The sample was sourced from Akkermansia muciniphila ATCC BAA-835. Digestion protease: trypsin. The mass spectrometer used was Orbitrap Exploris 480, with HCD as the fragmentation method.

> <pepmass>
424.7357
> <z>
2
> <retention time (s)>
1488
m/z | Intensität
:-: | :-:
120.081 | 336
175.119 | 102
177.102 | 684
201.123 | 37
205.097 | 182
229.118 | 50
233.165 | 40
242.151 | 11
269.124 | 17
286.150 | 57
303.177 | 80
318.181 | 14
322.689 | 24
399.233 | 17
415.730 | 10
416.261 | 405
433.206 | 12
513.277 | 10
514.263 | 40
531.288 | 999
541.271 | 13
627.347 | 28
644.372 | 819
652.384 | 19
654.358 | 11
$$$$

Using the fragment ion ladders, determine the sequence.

Precursor record: m/z 424.7357 | charge 2+ | neutral mass 847.457 Da.

With water plus a proton (19.018) as the starting point, the y ladder from the C-terminus reads:
y1 175.119: +156.101 = R
y2 303.177: +128.058 = Q
y3 416.261: +113.084 = L/I
y4 531.288: +115.027 = D
y5 644.372: +113.084 = L/I
Whole peptide (MH+) minus the last y ion: 204.09 = a mass that would fit F + G

The b ions, taken from the N-terminus, build up from a proton (1.007):
b2 205.097: +204.090 = a mass that would fit F + G
b3 318.181: +113.084 = L/I
b4 433.206: +115.025 = D
Subtract the last b ion from the whole peptide (MH+, less water): 397.25 = a stretch that the mass alone does not identify

Together the steps give [gap 204.090]LDLQR, with each open stretch written as its mass. Any L could be I.

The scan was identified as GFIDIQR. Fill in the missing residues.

- GF: calculated 204.090, observed 204.090
Calculated mass 847.455 Da; observed 847.457 Da.

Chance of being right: 0.99
Labelled peaks:
| m/z | ion |
|---|---|
| 175.12 | y1 |
| 303.18 | y2 |
| 416.26 | y3 |
| 531.29 | y4 |
| 644.37 | y5 |
| 322.69 | y5^2 |
| 205.10 | b2 |
| 318.18 | b3 |
| 433.21 | b4 |
| 286.15 | y2-NH3 |
| 399.23 | y3-NH3 |
| 513.28 | y4-H2O |
| 514.26 | y4-NH3 |
| 627.35 | y5-NH3 |
| 177.10 | a2 |
| 415.73 | prec-H2O^2 |
| 201.12 | internal ID-CO |
| 229.12 | internal ID |
| 242.15 | internal IQ |
| 120.08 | immonium F |